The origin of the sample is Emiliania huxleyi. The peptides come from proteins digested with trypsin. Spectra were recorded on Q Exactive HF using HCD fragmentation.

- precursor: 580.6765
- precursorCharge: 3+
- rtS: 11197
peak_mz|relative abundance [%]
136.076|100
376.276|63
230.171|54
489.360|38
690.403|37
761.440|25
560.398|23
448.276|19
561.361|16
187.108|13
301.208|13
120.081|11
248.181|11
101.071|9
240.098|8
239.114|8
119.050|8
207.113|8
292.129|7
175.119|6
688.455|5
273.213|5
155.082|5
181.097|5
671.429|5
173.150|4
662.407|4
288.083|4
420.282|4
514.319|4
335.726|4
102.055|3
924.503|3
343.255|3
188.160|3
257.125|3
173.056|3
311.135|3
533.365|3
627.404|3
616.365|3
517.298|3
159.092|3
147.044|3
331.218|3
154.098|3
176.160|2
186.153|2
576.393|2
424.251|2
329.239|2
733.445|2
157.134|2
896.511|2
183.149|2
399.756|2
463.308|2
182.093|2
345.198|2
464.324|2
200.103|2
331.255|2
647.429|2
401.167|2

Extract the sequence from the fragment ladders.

In neutral form, the 3+ precursor at m/z 580.6765 has a mass of 1739.008 Da.

y series, C-terminal end first, starting from the mass of water plus a proton (19.018):
y1 376.276: +357.258 = K(+229.16)
y2 489.360: +113.084 = L/I
y3 560.398: +71.038 = A
y4 688.455: +128.057 = Q
MH+ - last y ion: 1051.56 = a gap of unknown composition

In the b series, reading runs from the N-terminus and begins at a proton (1.007):
b1 301.208: +300.201 = A with the terminal +229.16
b2 448.276: +147.068 = F
b3 561.361: +113.085 = L/I
b4 690.403: +129.042 = E
b5 761.440: +71.037 = A
b6 924.503: +163.063 = Y

Between the cleavages of b 924.503 and y 688.455, by the precursor mass: 128.06 = Q

The peptide assignment is (+229.16)-AFLEAYQQALK(+229.16), for which the calculated mass is 1739.002 Da. Caveat: nothing in these steps tells L from I.

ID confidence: 0.99
Identified fragments: 136.076 -> imm(Y), 376.276 -> y1, 230.171 -> intact tag, 489.360 -> y2, 690.403 -> b4, 761.440 -> b5, 560.398 -> y3, 448.276 -> b2, 561.361 -> b3, 301.208 -> b1, 120.081 -> imm(F), 101.071 -> imm(Q), 292.129 -> internal YQ, 688.455 -> y4, 273.213 -> a1, 671.429 -> y4-NH3, 662.407 -> a4, 420.282 -> a2, 102.055 -> imm(E), 924.503 -> b6, 257.125 -> internal QQ, 533.365 -> a3, 517.298 -> y7-NH3(2+), 733.445 -> a5, 896.511 -> a6, 200.103 -> internal QA